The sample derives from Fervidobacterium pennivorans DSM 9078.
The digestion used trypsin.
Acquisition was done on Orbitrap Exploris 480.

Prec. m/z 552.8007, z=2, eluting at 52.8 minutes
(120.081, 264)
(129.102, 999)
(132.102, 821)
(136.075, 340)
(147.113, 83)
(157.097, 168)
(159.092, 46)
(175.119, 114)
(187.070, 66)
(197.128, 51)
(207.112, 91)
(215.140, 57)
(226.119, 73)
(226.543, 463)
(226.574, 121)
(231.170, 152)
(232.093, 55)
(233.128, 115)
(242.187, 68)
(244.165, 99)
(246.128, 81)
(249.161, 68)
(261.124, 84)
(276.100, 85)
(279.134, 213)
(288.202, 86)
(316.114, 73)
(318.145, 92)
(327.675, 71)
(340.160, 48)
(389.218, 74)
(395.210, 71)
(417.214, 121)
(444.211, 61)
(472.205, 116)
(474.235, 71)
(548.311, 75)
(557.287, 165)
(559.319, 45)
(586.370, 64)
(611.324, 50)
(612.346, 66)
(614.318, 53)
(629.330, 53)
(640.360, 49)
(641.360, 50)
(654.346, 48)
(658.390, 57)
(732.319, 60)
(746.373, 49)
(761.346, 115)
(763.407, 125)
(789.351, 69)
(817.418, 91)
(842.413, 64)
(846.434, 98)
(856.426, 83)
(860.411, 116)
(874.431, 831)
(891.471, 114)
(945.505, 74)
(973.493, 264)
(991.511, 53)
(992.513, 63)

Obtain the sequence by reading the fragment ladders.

Given a precursor m/z of 552.8007 and a charge of 2+, the neutral mass equals 1103.587 Da.

The y series is read from the C-terminus and starts from water plus a proton (19.018):
y1 132.102: +113.084 = L/I
y2 231.170: +99.068 = V
y ion 548.311: +317.141 = unidentified residues
y ion 991.511: +443.200 = unidentified residues
End of the y ladder to MH+: 113.08 = L/I

In the b series, reading runs from the N-terminus and begins at a proton (1.007):
b2 242.187: +241.180 = maybe K + L/I; order not shown
b ion 557.287: +315.100 = unidentified residues
b ion 654.346: +97.059 = P
b ion 817.418: +163.072 = Y
b ion 874.431: +57.013 = G
b ion 973.493: +99.062 = V
The last b ion falls 113.09 short of MH+ minus water, which corresponds to L/I

Joining the ladders at b 242.187 and y 991.511: 128.10 = K

That gives LK<gap 315.100>PYGVL; these steps do not settle the rest. Mass does not tell L from I, so L stands for either.

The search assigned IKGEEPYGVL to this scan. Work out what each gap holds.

315.100: GEE, 315.107 by calculation
Total: 1103.586 Da calculated, 1103.587 Da from the precursor.

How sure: 0.99
Ions assigned:
m/z 132.10: y1
m/z 136.08: imm Y
m/z 231.17: y2
m/z 242.19: b2
m/z 316.11: int. GEE
m/z 318.15: int. PYG
m/z 327.68: b6^2
m/z 417.21: int. PYGV
m/z 444.21: int. KGEE
m/z 548.31: y5
m/z 557.29: b5
m/z 654.35: b6
m/z 817.42: b7
m/z 846.43: a8
m/z 856.43: b8-H2O
m/z 874.43: b8
m/z 945.51: a9
m/z 973.49: b9
m/z 991.51: y9
m/z 992.51: y9 iso1